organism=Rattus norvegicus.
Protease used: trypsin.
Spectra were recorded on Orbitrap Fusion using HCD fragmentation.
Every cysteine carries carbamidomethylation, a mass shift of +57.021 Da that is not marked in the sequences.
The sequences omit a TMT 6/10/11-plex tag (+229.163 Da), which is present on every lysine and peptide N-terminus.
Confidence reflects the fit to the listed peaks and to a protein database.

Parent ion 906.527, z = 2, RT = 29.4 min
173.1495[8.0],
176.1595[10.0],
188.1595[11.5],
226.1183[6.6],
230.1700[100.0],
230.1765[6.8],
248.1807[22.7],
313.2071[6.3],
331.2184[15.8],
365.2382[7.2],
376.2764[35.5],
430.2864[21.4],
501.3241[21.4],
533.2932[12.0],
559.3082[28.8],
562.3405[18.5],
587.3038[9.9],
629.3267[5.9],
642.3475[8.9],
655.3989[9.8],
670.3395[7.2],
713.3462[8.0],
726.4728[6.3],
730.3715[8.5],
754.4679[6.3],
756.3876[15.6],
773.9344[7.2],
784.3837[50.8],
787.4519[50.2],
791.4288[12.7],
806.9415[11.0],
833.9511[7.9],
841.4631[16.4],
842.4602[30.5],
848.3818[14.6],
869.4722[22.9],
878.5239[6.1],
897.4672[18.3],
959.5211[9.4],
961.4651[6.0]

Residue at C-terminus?
Lysine (K).

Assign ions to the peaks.
376.2764  y1 +K
791.4288  y5
959.5211  y7 +PA
331.2184  b1 +T
430.2864  b2 +V
501.3241  b3 +A
655.3989  b5 +PG
754.4679  b6 +V
726.4728  a6
230.1700  whole tag

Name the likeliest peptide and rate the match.
TVAPGVVPAPCASK [0.99]

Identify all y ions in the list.
y1, y5 and y7.

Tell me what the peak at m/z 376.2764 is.
For m/z 376.2764, the assignment is y1: the last residue (K), charge 1+.

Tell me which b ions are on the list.
b1, b2, b3, b5 and b6.

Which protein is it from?
Copine-7 (Cpne7, H1UBN0), residues 8 to 21; number of other genes with the same peptide: 1.